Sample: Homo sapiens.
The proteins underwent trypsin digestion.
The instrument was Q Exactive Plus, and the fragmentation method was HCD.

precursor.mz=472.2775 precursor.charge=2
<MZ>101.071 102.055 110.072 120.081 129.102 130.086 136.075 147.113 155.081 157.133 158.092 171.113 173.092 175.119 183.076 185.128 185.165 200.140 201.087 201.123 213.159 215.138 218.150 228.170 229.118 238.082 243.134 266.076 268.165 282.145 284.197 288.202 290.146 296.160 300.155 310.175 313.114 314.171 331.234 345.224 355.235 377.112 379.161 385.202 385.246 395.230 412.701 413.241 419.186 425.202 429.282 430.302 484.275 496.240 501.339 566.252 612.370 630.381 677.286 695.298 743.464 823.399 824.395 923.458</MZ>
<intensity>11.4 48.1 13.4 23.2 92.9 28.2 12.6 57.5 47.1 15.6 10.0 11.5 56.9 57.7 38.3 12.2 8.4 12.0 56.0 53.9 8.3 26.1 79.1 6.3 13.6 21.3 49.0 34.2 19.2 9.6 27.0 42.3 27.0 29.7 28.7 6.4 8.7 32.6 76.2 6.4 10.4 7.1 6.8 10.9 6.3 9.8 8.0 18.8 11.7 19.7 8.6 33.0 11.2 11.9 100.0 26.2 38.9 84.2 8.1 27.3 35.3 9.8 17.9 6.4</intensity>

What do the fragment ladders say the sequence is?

A precursor at m/z 472.2775 with charge 2+ means a neutral mass of 942.540 Da.

y ladder (C-terminus first), start = water + proton (19.018):
y1 147.113: +128.095 = K
y2 218.150: +71.037 = A
y3 331.234: +113.084 = L/I
y4 430.302: +99.068 = V
y5 501.339: +71.037 = A
y6 630.381: +129.042 = E
y7 743.464: +113.083 = L/I
How far from the last y ion to MH+? 200.08 = a mass that would fit A + E

Stepping through the b ions from the N-terminus, beginning from a proton (1.007):
b2 201.087: +200.080 = a mass that would fit A + E
b3 314.171: +113.084 = L/I

Together the steps give <gap 200.080>LEAVLAK, with each open stretch written as its mass. L = Leu or Ile.

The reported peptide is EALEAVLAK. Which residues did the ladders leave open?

EA accounts for the 200.080 gap (calc. 200.080).
Whole peptide: calculated 942.539 Da, measured 942.540.

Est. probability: 0.99
Assigned peaks:
102.055: a1
129.102: y1-H2O
130.086: y1-NH3
147.113: y1
157.133: int AL-CO
171.113: int AV
173.092: a2
183.076: b2-H2O
185.128: int AL
185.165: int VL-CO
200.140: y2-H2O
201.087: b2
201.123: y2-NH3
213.159: int VL
215.138: int LE-CO
218.150: y2
243.134: int LE
282.145: int EAV-H2O
284.197: int AVL
296.160: b3-H2O
300.155: int EAV
314.171: b3
331.234: y3
355.235: int AVLA
413.241: int LEAV
425.202: b4-H2O
430.302: y4
496.240: b5-H2O
501.339: y5
612.370: y6-H2O
630.381: y6
743.464: y7